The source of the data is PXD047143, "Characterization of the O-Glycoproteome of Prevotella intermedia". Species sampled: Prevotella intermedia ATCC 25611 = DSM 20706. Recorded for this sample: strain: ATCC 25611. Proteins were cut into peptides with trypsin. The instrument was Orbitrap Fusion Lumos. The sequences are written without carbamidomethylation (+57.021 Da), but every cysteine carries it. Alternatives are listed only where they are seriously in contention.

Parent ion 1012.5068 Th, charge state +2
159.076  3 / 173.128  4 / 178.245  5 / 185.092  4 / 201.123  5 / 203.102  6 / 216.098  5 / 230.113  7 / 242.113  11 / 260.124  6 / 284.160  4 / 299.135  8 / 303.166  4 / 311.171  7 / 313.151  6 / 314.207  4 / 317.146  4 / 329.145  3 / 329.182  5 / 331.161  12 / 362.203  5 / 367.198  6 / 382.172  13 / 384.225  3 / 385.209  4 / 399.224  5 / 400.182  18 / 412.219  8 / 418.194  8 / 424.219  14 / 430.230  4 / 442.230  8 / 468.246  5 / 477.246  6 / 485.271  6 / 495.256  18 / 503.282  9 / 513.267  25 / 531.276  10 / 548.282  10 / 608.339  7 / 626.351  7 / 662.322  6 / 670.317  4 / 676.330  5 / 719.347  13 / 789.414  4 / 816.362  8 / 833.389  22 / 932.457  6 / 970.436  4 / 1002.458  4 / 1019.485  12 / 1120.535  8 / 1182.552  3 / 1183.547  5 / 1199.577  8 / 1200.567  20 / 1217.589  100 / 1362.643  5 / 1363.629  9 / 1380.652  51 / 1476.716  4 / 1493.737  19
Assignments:
y3 362.203
y4 548.282
y5 662.322
y6 719.347
y7 833.389
y8 932.457
y9 1019.485
y10 1120.535
y11 1217.589
y12 1380.652
y13 1493.737
b2 203.102
b3 260.124
b4 331.161
b5 418.194
b6 531.276
y7-17 816.362
y9-17 1002.458
y11-18 1199.577
y11-17 1200.567
y12-18 1362.643
y12-17 1363.629
b2-18 185.092
b3-18 242.113
b4-18 313.151
b5-18 400.182
b6-18 513.267
b7-18 626.351
b8-18 789.414
a4 303.166
a6 503.282
internal-TG 159.076
internal-SI-28 173.128
internal-SI 201.123
internal-NT 216.098
internal-TGA 230.113
internal-SII 314.207
internal-TGAS 317.146
internal-GASI 329.182
internal-PTSV 385.209
Assignment: TTGASIIYPTSVNGNWNTK
Conf.: almost certain
Mods: none; Calculated monoisotopic mass: 2023.0011 Da; Error: -1.0 ppm; Matched intensity: 76%; Order taken from the database: N17-K19